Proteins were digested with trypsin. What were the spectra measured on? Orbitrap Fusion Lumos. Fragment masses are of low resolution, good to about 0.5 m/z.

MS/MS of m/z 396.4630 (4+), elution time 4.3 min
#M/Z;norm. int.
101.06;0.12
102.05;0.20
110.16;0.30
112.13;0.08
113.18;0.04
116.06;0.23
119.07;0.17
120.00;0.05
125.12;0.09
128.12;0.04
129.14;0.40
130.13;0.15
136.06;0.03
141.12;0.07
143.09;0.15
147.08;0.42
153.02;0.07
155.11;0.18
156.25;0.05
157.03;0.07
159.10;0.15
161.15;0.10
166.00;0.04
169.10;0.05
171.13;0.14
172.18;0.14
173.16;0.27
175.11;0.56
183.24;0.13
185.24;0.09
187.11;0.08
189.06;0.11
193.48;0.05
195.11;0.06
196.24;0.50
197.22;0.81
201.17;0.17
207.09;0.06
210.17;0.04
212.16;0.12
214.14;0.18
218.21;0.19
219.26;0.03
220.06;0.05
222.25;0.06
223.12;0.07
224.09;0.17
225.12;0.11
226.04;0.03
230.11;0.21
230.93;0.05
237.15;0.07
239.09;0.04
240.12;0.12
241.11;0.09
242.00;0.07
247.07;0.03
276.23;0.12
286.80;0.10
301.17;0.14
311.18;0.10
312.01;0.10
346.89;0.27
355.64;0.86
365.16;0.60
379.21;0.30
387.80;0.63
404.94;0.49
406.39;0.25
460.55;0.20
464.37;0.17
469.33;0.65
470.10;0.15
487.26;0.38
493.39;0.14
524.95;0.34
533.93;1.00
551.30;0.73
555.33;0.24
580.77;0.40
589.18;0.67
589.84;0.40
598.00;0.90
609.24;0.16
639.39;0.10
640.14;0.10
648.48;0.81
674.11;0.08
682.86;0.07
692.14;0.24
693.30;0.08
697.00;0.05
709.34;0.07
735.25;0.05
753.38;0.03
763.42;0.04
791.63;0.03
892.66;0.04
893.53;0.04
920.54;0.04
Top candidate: LSSTQEEVHQLRR (0.99)
Modified residues: none
Formula: C65H111N23O23
Calculated mass: 1581.8223 Da
Precursor mass error: +0.4 ppm
Bond coverage: 9 of 12
Order taken from the database: L1-S2, Q10-R12
Interpreted peaks: 175.11 y1, 286.80 y4 2+, 709.34 y5, 404.94 y6 2+, 469.33 y7 2+, 533.93 y8 2+, 598.00 y9 2+, 648.48 y10 2+, 692.14 y11 2+, 201.17 b2, 555.33 y4-NH3, 379.21 b7-H2O 2+, 173.16 a2, 110.16 Imm-H